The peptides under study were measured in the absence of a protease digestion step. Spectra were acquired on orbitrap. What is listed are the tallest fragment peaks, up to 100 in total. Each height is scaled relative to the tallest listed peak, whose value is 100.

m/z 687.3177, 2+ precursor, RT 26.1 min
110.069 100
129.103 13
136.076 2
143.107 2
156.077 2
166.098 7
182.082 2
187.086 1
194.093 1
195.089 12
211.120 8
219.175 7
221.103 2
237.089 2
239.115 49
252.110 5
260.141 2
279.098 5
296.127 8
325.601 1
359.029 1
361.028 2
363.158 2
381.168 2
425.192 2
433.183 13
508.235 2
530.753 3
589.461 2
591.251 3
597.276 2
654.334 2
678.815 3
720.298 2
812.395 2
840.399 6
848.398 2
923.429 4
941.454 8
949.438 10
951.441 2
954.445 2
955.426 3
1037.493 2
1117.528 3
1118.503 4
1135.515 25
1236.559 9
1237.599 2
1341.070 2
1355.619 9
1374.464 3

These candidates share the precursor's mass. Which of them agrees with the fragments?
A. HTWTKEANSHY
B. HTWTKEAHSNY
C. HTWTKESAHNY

HTWTKESAHNY, option C. Counting the matched b and y ions gives 11 for A, 11 for B and 13 for C.

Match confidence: very strong
Annotation: imm. H = 110.069, b2 = 239.115, y9 = 1135.515, y3 = 433.183, y8 = 949.438, y10 = 1236.559, a2 = 211.120, y2 = 296.127, b8 = 941.454, y2-NH3 = 279.098, HN internal = 252.110, b8-H2O = 923.429, y9-NH3 = 1118.503, b9-H2O^2+ = 530.753, y5 = 591.251, y9-H2O = 1117.528, p-NH3^2+ = 678.815, b5 = 654.334, b2-H2O = 221.103, imm. Y = 136.076, y1 = 182.082, y6 = 720.298, y7 = 848.398, b3 = 425.192, b4-H2O = 508.235